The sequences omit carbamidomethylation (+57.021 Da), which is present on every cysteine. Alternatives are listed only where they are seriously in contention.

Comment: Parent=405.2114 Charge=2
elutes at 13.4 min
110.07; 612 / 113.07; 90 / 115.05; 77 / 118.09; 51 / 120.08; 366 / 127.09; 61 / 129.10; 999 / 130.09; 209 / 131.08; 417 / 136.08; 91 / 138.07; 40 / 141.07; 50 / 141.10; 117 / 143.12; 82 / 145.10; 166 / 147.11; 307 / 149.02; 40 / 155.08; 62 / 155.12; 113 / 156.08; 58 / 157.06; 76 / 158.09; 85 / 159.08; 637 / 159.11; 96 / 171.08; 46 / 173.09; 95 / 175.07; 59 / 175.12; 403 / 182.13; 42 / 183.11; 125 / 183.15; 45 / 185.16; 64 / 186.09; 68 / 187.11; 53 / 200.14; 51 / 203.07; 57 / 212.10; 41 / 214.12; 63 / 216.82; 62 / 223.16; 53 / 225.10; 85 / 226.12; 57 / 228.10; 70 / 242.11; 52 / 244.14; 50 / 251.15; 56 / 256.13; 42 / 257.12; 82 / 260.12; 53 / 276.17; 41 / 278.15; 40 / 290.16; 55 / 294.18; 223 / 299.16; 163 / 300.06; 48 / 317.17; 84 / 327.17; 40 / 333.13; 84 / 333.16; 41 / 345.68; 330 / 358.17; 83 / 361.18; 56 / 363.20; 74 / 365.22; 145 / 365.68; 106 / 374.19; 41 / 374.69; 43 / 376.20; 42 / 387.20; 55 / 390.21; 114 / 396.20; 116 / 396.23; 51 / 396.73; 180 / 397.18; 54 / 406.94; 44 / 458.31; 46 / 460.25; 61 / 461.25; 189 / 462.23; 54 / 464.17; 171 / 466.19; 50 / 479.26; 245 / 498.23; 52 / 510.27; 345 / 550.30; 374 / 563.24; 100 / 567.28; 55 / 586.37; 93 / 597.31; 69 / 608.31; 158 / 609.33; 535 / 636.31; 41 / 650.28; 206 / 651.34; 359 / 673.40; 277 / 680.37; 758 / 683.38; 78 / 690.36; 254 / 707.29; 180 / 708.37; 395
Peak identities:
147.11	y1
294.18	y2
365.22	y3
479.26	y4
550.30	y5
651.34	y6
708.37	y7
159.08	b2
260.12	b3
129.10	y1-18
130.09	y1-17
461.25	y4-18
462.23	y4-17
317.17	y6-18^2
690.36	y7-18
345.68	y7-18^2
141.07	b2-18
242.11	b3-18
498.23	b6-18
131.08	a2
257.12	internal-ANA
333.16	internal-NAF
358.17	internal-TANA
120.08	immonium F
Sequence: TGTANAFK, very strong
PTMs: none
Precursor mass error: +0.4 ppm
Intensity explained: 42%
Protein: Pleckstrin homology-like domain (A0A0F7SMT2)
Position in protein: 1749-1756
Taxon: Phaffia rhodozyma
Measured neutral mass: 808.408 Da
Residues whose order the peaks leave open: none
Likely interfering peptide: KAVFSTR, 2+, precursor 404.74. Ions: y1 175.12, b2 200.14, y2 276.17, y3 363.20, y4 510.27, y5 609.33, y6 680.37

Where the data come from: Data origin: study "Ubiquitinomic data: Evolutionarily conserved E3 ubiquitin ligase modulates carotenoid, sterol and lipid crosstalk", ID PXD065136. Source organism: Phaffia rhodozyma. Sample conditions: strain: CBS 6938; genotype: wild type; material: cells; time: 12 h culture; extract: K-ε-GG ubiquitin remnant peptide enrichment. Protease for the digest: trypsin. How were the spectra acquired? On Q Exactive HF-X, using HCD.